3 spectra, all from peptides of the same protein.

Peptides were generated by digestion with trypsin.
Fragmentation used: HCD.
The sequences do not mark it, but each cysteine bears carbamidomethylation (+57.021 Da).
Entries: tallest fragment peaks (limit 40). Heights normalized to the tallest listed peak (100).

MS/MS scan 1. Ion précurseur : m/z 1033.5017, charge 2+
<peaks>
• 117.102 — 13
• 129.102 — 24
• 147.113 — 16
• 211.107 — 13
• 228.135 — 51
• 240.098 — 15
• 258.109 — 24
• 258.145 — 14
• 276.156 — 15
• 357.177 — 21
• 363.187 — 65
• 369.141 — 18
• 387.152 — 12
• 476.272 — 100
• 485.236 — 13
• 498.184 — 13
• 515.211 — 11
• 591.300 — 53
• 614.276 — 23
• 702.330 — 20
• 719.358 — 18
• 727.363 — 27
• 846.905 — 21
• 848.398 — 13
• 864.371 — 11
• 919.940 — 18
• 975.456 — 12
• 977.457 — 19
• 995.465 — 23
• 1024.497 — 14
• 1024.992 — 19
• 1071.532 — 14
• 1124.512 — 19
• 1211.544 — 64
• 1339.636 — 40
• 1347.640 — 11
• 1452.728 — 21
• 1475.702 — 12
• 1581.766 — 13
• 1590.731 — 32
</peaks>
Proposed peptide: VQEQELKSEFEQN(+0.98)LSEK
Confidence: almost certain
Next best: none close
Peak assignments: 129.102 y1-H2O; 147.113 y1; 211.107 b2-NH3; 228.135 b2; 240.098 QE-H2O internal; 258.109 QE internal; 258.145 y2-H2O; 276.156 y2; 357.177 b3; 363.187 y3; 369.141 EQE-H2O internal; 387.152 EQE internal; 476.272 y4; 485.236 b4; 515.211 QEQE internal; 591.300 y5; 614.276 b5; 702.330 y6-NH3; 719.358 y6; 727.363 b6; 846.905 y14-NH3++; 848.398 y7; 919.940 y15++; 975.456 y16-NH3++; 977.457 y8-H2O; 995.465 y8; 1024.497 prec-H2O++; 1024.992 prec-NH3++; 1071.532 b9; 1124.512 y9; 1211.544 y10; 1339.636 y11; 1347.640 b11; 1452.728 y12; 1475.702 b12; 1581.766 y13; 1590.731 b13

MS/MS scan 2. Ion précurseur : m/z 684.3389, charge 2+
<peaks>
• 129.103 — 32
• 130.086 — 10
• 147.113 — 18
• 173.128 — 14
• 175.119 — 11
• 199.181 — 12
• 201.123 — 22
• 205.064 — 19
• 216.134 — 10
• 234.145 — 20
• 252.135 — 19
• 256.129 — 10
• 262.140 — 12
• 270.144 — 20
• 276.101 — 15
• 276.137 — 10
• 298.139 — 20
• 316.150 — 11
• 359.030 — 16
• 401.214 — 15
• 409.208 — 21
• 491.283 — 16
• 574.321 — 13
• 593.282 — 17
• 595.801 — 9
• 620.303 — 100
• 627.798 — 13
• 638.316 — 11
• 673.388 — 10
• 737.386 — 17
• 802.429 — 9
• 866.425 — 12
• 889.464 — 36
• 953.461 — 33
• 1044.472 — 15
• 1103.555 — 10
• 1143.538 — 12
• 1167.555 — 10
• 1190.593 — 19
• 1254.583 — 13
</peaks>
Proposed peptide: ISS(+27.99)VSEVM(+15.99)KESK
Confidence: highly likely
Next best: none close
Peak assignments: 129.103 y1-H2O; 130.086 y1-NH3; 147.113 y1; 173.128 a2; 201.123 b2; 216.134 y2-H2O; 234.145 y2; 276.137 M(+15.99)K internal; 298.139 b3-H2O; 316.150 b3; 491.283 y4; 574.321 y5-CH4SO; 595.801 y11-CH4SO++; 620.303 y5-H2O; 627.798 y11++; 638.316 y5; 673.388 y6-CH4SO; 737.386 y6; 802.429 y7-CH4SO; 866.425 y7; 889.464 y8-CH4SO; 953.461 y8; 1103.555 y10-CH4SO; 1167.555 y10; 1190.593 y11-CH4SO; 1254.583 y11

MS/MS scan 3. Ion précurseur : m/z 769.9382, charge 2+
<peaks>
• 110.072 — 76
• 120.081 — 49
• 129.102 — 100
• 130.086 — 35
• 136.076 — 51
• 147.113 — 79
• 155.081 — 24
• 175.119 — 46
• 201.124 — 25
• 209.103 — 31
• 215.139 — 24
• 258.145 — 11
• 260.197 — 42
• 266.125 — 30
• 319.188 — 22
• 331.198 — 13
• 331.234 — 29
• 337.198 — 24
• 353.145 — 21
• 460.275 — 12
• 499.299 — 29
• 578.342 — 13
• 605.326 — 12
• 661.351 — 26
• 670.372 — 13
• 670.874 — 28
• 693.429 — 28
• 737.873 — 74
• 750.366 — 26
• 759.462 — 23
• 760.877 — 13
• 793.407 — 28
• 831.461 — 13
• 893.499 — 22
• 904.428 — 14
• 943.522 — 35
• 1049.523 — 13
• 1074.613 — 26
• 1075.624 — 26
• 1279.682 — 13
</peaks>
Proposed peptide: KAHQLW(+15.99)LSVEALK
Confidence: highly likely
Next best: none close
Peak assignments: 110.072 Imm-H; 129.102 y1-H2O; 130.086 y1-NH3; 147.113 y1; 260.197 y2; 319.188 b3-H2O; 331.234 y3; 337.198 b3; 460.275 y4; 578.342 b5; 670.372 y11++; 759.462 y7; 893.499 b7; 943.522 y8-H2O; 1074.613 y9; 1075.624 y9 M+1; 1279.682 b11

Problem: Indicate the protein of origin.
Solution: MICOS complex subunit MIC60 (IMMT, Q16891, Homo sapiens).

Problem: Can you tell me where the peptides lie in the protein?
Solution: ISSVSEVMKESK (111-122), VQEQELKSEFEQNLSEK (500-516), KAHQLWLSVEALK (565-577).

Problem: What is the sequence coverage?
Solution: Of the 758 residues in the protein, the peptides cover 42, or 6%.